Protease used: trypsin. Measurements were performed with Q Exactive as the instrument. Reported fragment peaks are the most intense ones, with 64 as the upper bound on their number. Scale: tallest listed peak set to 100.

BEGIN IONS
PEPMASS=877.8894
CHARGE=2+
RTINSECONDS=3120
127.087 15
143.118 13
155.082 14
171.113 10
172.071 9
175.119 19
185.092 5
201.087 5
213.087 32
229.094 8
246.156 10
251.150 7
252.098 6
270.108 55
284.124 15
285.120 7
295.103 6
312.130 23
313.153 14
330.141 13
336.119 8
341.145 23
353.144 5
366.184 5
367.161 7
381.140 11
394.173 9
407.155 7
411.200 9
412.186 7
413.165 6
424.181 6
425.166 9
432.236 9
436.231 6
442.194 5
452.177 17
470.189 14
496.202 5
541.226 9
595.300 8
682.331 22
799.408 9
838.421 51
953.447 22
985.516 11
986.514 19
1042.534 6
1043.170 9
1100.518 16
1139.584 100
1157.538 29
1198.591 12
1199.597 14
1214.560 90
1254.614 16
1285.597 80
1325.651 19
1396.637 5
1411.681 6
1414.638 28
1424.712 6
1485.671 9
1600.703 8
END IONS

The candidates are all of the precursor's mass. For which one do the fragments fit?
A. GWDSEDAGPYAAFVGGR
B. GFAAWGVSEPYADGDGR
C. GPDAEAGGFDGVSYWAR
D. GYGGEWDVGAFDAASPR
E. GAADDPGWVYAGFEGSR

C = GPDAEAGGFDGVSYWAR.

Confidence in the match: secure
Fragment matches: 1214.560 [y11] | 1285.597 [y12] | 270.108 [b3] | 838.421 [y7] | 213.087 [internal-PD] | 1157.538 [y10] | 1414.638 [y13] | 341.145 [b4] | 682.331 [y5] | 953.447 [y8] | 175.119 [y1] | 452.177 [b5-18] | 1100.518 [y9] | 127.087 [a2] | 284.124 [internal-PDA] | 313.153 [a4] | 155.082 [b2] | 470.189 [b5] | 246.156 [y2] | 1485.671 [y14] | 541.226 [b6] | 432.236 [y3] | 595.300 [y4] | 1600.703 [y15] | 413.165 [internal-PDAE] | 252.098 [b3-18] | 201.087 [internal-AE] | 442.194 [a5] | 185.092 [internal-PD-28] | 1396.637 [y13-18]
Further peaks fit a co-eluting peptide: NGGTVADPGSVSYLFNR [z=2] - 172.071 [b2] | 229.094 [b3] | 330.141 [b4] | 436.231 [y3] | 799.408 [y6] | 985.516 [y8] | 1042.534 [y9] | 1139.584 [y10] | 1254.614 [y11] | 1325.651 [y12] | 1424.712 [y13]